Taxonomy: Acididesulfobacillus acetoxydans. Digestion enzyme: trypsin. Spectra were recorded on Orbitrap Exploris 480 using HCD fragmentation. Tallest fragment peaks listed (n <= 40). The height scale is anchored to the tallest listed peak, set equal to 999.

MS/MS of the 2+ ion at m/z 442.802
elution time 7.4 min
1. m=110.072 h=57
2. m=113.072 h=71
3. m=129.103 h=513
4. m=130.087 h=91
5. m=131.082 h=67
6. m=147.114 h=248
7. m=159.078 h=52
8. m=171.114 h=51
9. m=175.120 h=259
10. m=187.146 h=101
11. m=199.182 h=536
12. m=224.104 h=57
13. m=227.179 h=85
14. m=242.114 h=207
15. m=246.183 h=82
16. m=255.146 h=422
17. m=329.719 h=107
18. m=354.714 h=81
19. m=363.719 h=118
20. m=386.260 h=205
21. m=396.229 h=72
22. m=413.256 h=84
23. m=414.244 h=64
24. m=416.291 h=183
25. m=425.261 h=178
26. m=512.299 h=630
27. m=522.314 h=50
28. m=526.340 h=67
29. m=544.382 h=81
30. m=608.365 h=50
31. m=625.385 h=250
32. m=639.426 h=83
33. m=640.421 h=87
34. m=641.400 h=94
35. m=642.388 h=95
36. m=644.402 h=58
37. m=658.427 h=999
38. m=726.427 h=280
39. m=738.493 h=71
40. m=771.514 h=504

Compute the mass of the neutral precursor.
First m/z − 1.00728, then × 2: 883.589 Da.

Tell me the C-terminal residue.
Residue: lysine (K).

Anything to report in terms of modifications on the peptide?
No.

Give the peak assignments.
mz,ion
129.103,y1-H2O+
130.087,y1-NH3+
147.114,y1+
171.114,int(GL)
199.182,a2+
227.179,b2+
246.183,y2+
329.719,y6++
386.260,y7++
413.256,int(INKG)
416.291,y4+
526.340,b5+
544.382,y5+
639.426,b6+
641.400,y6-NH3+
658.427,y6+
738.493,b7+
771.514,y7+

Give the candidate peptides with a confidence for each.
#1 IINKGLVK | 99%

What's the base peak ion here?
Peak m/z 658.427 -> y6+: the last 6 residues (NKGLVK), charge 1+.

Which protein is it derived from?
threonine ammonia-lyase (DEACI_0163, A0A8S0XUL3), residues 315 to 322.

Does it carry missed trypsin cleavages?
1 altogether: after K4.